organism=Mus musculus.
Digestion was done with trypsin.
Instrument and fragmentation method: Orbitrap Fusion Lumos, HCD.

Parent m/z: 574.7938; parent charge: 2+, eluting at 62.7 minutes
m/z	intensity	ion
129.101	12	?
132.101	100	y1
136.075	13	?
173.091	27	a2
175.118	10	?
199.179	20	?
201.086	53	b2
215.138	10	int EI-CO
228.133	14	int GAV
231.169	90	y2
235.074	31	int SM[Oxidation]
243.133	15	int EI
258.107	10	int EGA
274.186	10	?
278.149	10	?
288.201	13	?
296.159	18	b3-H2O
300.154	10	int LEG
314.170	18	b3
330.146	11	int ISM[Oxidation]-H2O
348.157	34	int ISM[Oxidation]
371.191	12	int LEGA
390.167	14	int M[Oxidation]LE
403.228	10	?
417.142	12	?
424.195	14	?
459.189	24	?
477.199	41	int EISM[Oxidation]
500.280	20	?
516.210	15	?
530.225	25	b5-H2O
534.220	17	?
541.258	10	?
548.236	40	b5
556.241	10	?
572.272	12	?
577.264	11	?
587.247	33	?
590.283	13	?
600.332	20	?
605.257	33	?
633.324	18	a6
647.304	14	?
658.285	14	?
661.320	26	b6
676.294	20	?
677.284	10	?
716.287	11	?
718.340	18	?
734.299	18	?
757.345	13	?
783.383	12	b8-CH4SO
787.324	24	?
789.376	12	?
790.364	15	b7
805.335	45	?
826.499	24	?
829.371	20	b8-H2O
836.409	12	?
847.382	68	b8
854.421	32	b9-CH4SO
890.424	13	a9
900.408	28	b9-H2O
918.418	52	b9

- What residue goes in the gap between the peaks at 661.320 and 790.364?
  They sit 129.044 apart, and that matches glutamate (E) (residue mass 129.043).

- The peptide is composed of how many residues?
  Number of residues: 11.

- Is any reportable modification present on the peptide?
  Yes, the peptide carries oxidation on M5.

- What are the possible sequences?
  AEISM[Oxidation]LEGAVL
Reliability: very strong

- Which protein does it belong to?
  Glutathione S-transferase class-mu 26 kDa isozyme (P08515, Schistosoma japonicum), residues 90 to 100.

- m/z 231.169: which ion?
  m/z 231.169 is identified as y2, representing the last 2 residues (VL), charge 1+.